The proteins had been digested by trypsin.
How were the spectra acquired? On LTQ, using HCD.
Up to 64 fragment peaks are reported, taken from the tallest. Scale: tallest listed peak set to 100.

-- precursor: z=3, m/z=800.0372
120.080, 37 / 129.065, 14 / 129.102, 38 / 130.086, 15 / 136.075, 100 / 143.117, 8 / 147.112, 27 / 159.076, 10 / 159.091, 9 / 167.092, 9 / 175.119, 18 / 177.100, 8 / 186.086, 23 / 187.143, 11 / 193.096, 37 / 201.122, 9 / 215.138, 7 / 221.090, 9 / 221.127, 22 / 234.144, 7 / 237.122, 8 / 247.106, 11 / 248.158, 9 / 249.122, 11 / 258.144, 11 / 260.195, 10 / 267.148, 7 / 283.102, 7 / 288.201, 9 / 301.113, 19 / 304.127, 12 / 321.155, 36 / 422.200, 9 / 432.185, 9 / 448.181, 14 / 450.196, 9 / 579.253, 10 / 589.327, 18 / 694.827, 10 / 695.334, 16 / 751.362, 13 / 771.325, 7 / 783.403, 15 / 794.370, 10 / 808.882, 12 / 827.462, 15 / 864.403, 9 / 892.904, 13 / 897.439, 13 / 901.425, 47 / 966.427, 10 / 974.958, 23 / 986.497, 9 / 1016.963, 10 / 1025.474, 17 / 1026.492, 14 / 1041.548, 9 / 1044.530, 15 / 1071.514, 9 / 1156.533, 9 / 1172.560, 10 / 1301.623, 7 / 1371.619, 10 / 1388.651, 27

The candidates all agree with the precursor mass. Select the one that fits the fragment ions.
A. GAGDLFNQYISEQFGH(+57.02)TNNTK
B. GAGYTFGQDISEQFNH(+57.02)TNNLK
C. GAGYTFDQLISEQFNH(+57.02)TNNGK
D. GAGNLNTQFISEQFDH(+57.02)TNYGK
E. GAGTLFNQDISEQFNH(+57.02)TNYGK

Candidate B, GAGYTFGQDISEQFNH(+57.02)TNNLK. Matched b and y ion counts: 6 for A, 18 for B, 7 for C, 3 for D and 3 for E.

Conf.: good
Identified fragments: 120.080 is imm. F | 129.065 is b2 | 129.102 is y1-H2O | 130.086 is y1-NH3 | 136.075 is imm. Y | 147.112 is y1 | 186.086 is b3 | 193.096 is internal GY-CO | 201.122 is internal IS | 221.090 is internal GY | 221.127 is internal TF-CO | 249.122 is internal TF | 260.195 is y2 | 301.113 is internal GQD | 422.200 is a5 | 432.185 is b5-H2O | 448.181 is internal FGQD | 450.196 is b5 | 579.253 is b6-H2O | 589.327 is y5 | 694.827 is y11²⁺ | 695.334 is y11²⁺ 13C | 751.362 is y12²⁺ | 783.403 is y6 | 794.370 is p-NH3³⁺ | 808.882 is y13²⁺ | 864.403 is y14-NH3²⁺ | 892.904 is y15-NH3²⁺ | 897.439 is y7 | 901.425 is y15²⁺ | 966.427 is y16-NH3²⁺ | 974.958 is y16²⁺ | 1016.963 is y17-NH3²⁺ | 1025.474 is y17²⁺ | 1026.492 is y8-H2O | 1044.530 is y8 | 1172.560 is y9 | 1301.623 is y10 | 1371.619 is y11-NH3 | 1388.651 is y11